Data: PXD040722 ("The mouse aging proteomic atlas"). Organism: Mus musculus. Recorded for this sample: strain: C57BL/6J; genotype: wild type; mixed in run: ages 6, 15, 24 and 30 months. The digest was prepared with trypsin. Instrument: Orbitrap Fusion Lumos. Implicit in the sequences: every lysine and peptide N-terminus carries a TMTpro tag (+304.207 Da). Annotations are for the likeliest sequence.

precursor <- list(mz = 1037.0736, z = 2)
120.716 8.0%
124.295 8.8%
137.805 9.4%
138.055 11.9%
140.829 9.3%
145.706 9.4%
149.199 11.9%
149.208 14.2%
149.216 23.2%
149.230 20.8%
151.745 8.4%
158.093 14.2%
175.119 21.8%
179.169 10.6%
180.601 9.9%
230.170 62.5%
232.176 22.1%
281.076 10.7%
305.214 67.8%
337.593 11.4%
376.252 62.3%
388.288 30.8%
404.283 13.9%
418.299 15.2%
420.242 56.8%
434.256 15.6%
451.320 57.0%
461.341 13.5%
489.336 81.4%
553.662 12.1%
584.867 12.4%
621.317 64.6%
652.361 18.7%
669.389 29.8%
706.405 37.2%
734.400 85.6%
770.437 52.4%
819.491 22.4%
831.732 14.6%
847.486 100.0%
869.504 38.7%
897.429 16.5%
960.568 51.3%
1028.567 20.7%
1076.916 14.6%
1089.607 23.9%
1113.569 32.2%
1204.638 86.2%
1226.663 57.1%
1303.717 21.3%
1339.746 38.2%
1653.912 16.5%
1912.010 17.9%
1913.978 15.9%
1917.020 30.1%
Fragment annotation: 451.320 y1 +K, 669.389 y2 +W[Dioxidation], 770.437 y3 +T, 869.504 y4 +V, 1113.569 y6 +ED, 1226.663 y7 +L, 1339.746 y8 +L, 1653.912 y11 +SNL, 420.242 b1 +D, 621.317 b3 +SN, 734.400 b4 +L, 847.486 b5 +L, 960.568 b6 +L, 1089.607 b7 +E, 1204.638 b8 +D, 1303.717 b9 +V, 652.361 y2-NH3, 706.405 a4, 819.491 a5, 1028.567 precursor-NH3++, 305.214 cleaved tag
Top hit: DSNLLLEDVTW[Dioxidation]K 90%
Molecular formula: C80[13C]14H151N17[15N]4O30
From protein: Pyruvate dehydrogenase phosphatase regulatory subunit, mitochondrial (Pdpr, Q7TSQ8)
Taxon: Mus musculus
Precursor neutral mass: 2072.133 Da
Order not shown by the fragments: S2-N3